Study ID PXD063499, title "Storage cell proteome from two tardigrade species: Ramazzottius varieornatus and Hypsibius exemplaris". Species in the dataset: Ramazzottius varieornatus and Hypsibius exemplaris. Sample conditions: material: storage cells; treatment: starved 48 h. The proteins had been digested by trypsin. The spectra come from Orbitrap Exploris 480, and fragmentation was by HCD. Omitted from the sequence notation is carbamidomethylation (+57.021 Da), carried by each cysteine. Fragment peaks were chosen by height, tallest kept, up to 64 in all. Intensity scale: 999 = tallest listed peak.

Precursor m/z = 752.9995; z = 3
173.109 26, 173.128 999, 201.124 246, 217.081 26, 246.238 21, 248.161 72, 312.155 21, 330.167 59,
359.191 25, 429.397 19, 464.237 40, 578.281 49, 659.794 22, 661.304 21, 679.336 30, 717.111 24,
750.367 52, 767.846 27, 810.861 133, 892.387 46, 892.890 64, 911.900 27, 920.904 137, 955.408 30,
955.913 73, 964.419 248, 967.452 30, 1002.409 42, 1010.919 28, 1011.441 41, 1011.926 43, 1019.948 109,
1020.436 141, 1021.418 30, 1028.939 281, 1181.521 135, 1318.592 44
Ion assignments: a2+ at 173.128 | b2+ at 201.124 | int. ES at 217.081 | y2+ at 248.161 | b3-H2O+ at 312.155 | b3+ at 330.167 | y3-H2O+ at 359.191 | y4+ at 464.237 | y5+ at 578.281 | y13++ at 659.794 | y6+ at 679.336 | y7+ at 750.367 | y16++ at 810.861 | y17++ at 892.387 | y17++ M+1 at 892.890 | y18-H2O++ at 911.900 | y18++ at 920.904 | y19-H2O++ at 955.408 | y19-NH3++ at 955.913 | y19++ at 964.419 | y20-H2O++ at 1019.948 | y20++ at 1028.939 | y12+ at 1181.521 | y13+ at 1318.592
Interpretation: SIESGYSTNHGSASEATNSETK, 99%
Calculated monoisotopic mass: 2255.9778 Da | Error: -0.5 ppm | Explained intensity: 86% | Bond coverage: 12 of 21 | Taxon: Ramazzottius varieornatus